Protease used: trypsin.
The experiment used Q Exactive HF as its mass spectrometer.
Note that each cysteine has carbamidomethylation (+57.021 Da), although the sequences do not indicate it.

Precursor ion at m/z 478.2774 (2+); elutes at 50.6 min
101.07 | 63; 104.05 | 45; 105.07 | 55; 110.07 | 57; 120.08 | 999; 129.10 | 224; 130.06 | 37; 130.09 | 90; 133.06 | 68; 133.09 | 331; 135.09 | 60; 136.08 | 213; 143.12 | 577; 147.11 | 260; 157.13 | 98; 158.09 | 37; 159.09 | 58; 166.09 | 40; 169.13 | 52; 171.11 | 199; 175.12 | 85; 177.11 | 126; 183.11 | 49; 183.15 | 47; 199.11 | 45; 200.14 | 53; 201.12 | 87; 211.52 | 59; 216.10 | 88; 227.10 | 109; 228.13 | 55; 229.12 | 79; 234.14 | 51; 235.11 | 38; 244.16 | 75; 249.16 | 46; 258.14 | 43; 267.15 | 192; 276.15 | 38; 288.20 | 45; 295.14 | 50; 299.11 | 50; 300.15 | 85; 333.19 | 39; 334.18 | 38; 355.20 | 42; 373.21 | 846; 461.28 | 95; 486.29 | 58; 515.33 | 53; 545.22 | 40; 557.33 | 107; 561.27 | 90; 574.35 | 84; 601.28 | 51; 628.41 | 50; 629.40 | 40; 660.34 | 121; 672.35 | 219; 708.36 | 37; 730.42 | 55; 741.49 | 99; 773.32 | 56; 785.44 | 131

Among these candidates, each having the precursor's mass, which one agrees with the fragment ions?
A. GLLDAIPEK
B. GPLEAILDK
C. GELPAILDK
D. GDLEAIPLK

A. Matching the b and y ions to the spectrum gives 8 for A, 1 for B, 2 for C and 1 for D.

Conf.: 0.99
Peaks accounted for: 373.21 is y3, 143.12 is a2, 147.11 is y1, 129.10 is y1-18, 672.35 is y6, 171.11 is b2, 785.44 is y7, 557.33 is y5, 130.09 is y1-17, 300.15 is internal LDA, 486.29 is y4, 258.14 is y2-18, 355.20 is y3-18, 276.15 is y2